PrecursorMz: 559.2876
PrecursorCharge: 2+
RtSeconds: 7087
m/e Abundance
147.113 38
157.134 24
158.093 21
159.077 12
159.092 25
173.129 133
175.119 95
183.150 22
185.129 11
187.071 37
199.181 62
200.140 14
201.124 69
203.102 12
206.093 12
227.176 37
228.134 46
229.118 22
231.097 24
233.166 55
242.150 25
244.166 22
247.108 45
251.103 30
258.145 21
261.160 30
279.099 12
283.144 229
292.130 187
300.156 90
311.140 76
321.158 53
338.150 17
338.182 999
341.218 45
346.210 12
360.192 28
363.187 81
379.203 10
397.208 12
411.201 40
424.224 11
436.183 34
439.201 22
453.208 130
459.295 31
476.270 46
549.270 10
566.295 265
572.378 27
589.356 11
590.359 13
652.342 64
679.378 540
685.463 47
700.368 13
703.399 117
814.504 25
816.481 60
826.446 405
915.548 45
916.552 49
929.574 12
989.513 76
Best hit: GAYFLIDYR 0.99
PTMs: none
Formula: C54H76N12O14
Error: +0.2 ppm
Matched intensity: 72%
Cleavages seen: 7 of 8
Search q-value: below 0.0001
Neutral mass: 1116.561 Da
Residues the ladder does not order: G1-A2
Peak assignments: 175.119 = y1, 338.182 = y2, 453.208 = y3, 566.295 = y4, 679.378 = y5, 826.446 = y6, 989.513 = y7, 292.130 = b3, 439.201 = b4, 158.093 = y1-NH3, 321.158 = y2-NH3, 436.183 = y3-NH3, 549.270 = y4-NH3, 411.201 = a4, 199.181 = int LI-CO, 201.124 = int ID-CO, 227.176 = int LI, 229.118 = int ID, 233.166 = int FL-CO, 251.103 = int DY-CO, 261.160 = int FL, 279.099 = int DY, 283.144 = int YF-CO, 311.140 = int YF, 424.224 = int YFL
Looks chimeric with: ADLINLISEK, charge 2, m/z 558.32; its peaks: 147.113 = y1, 187.071 = b2, 300.156 = b3, 363.187 = y3, 476.270 = y4, 589.356 = y5, 703.399 = y6, 816.481 = y7, 929.574 = y8

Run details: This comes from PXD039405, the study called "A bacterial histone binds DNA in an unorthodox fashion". Digestion of the proteins employed trypsin. Frag. method: HCD.